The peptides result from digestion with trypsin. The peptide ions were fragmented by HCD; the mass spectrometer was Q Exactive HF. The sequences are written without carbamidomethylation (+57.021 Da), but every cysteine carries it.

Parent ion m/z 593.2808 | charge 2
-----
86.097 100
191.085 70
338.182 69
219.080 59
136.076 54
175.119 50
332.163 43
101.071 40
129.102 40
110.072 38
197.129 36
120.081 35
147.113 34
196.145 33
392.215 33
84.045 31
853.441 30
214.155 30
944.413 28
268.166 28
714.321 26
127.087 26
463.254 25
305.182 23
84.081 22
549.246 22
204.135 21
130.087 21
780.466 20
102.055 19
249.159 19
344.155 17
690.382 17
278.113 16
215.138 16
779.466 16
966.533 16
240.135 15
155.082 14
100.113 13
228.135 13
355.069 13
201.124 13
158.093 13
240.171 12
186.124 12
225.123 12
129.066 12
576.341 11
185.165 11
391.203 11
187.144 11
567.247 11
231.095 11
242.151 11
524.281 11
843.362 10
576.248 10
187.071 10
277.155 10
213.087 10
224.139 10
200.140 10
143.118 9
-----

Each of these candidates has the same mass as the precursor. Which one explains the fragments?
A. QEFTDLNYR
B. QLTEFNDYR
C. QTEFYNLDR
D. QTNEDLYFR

B, that is, QLTEFNDYR. The number of matched b and y ions is 3 for A, 7 for B, 1 for C and 2 for D.

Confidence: 0.99
Peak labels: y(1) +R = 175.119; y(2) +Y = 338.182; y(4) +ND = 567.247; y(5) +F = 714.321; y(6) +E = 843.362; y(7) +T = 944.413; b(2) +QL = 242.151; y(1)-NH3 = 158.093; y(4)-H2O = 549.246; b(2)-H2O = 224.139; b(2)-NH3 = 225.123; a(1) = 101.071; a(2) = 214.155; imm. E-H2O = 84.045; imm. L/I = 86.097; imm. E = 102.055; imm. F = 120.081; imm. Y = 136.076
Looks chimeric with: M[Oxidation]ALYNIASTGK, 2+, precursor 592.80. Ions: y(1) = 147.113; y(2) = 204.135; b(2) = 219.080; y(3) = 305.182; b(3) = 332.163; y(4) = 392.215; y(5) = 463.254; y(7) = 690.382; y(8) = 853.441